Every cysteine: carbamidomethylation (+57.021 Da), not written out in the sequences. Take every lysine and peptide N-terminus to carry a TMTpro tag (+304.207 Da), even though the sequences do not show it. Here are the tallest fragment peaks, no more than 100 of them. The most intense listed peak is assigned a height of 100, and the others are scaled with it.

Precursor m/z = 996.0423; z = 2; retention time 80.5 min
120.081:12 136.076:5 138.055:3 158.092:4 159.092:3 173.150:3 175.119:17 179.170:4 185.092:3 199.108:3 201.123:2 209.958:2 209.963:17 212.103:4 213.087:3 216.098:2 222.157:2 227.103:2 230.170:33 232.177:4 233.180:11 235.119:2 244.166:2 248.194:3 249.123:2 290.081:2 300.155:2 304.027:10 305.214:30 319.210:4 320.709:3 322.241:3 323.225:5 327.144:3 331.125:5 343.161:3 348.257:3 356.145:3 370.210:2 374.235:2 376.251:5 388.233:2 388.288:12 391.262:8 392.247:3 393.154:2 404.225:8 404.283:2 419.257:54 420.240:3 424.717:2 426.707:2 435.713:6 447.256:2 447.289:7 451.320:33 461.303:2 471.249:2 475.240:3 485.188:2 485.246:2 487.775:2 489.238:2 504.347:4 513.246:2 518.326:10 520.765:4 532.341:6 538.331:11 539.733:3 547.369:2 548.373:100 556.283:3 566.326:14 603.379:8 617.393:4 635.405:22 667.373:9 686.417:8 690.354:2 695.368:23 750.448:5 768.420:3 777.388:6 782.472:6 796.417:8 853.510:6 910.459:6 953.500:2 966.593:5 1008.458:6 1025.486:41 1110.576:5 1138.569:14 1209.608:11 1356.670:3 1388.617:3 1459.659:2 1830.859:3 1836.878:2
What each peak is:
m/z 120.081: F immonium
m/z 185.092: SP internal
m/z 216.098: TN internal
m/z 300.155: DLA internal
m/z 305.214: tag ion
m/z 331.125: TND internal
m/z 343.161: NDL internal
m/z 391.262: a1
m/z 419.257: b1
m/z 451.320: y1
m/z 538.331: a2
m/z 548.373: y2
m/z 566.326: b2
m/z 617.393: y3-H2O
m/z 635.405: y3
m/z 667.373: a3
m/z 695.368: b3
m/z 768.420: a4
m/z 782.472: y4
m/z 796.417: b4
m/z 853.510: y5
m/z 910.459: b5
m/z 966.593: y6
m/z 1008.458: b6-NH3
m/z 1025.486: b6
m/z 1110.576: a7
m/z 1138.569: b7
m/z 1209.608: b8
m/z 1356.670: b9
Top hit: NFETNDLAFSPK
Confidence: 99%
Modified residues: only the fixed ones
Chemical formula: C78[13C]14H141N17[15N]4O27
Calculated mass: 1990.0657 Da
Explained intensity: 59%
Cleavages seen: 11 of 11
Species: Rattus norvegicus
Order not fixed by the main ion series: none

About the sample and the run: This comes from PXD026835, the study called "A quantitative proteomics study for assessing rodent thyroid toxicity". The sample was taken from Rattus norvegicus. Sample conditions: strain: Wistar (RjHan:WI), male; material: liver; fraction: 2. Enzymatic digestion was performed using trypsin. Instrument: Q Exactive HF (fragmentation by HCD).